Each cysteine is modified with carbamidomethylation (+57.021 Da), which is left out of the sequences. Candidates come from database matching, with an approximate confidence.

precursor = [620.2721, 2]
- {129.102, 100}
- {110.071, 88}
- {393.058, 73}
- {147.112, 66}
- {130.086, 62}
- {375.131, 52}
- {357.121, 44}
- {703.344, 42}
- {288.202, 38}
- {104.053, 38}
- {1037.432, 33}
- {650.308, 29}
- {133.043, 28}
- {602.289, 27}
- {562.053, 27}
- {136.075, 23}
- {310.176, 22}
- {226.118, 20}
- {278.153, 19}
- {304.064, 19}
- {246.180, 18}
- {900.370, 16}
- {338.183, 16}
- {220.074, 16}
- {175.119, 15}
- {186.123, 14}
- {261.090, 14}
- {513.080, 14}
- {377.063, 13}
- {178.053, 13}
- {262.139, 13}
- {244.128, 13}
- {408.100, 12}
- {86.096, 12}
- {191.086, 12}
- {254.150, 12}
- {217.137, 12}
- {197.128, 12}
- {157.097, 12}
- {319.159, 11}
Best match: CSCKPGVMGDK picked at isotope +1, probability 85%
Formula: C48H83N15O17S3
Share of listed intensity explained: 37%
Neutral mass: 1238.530 Da (M+1 peak)
Residues the ladder does not order: C1-C3, P5-M8
Fragment ions: 104.053 = M immonium; 129.102 = y(1)-H2O; 130.086 = y(1)-NH3; 133.043 = a(1); 147.112 = y(1); 220.074 = a(2); 244.128 = y(2)-H2O; 254.150 = int. PGV; 262.139 = y(2); 319.159 = y(3); 408.100 = b(3); 703.344 = y(7)

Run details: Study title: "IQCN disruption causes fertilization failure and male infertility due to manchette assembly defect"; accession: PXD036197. Sampled organism(s): Mus musculus. Experimental condition: strain: C57BL/6J; material: testis; time: 8 weeks of age; extract: calmodulin immunoprecipitation eluate. enzyme=trypsin. Note that the instrument was Q Exactive HF. Fragment peaks have been charge-reduced to 1+ wherever their charge could be determined.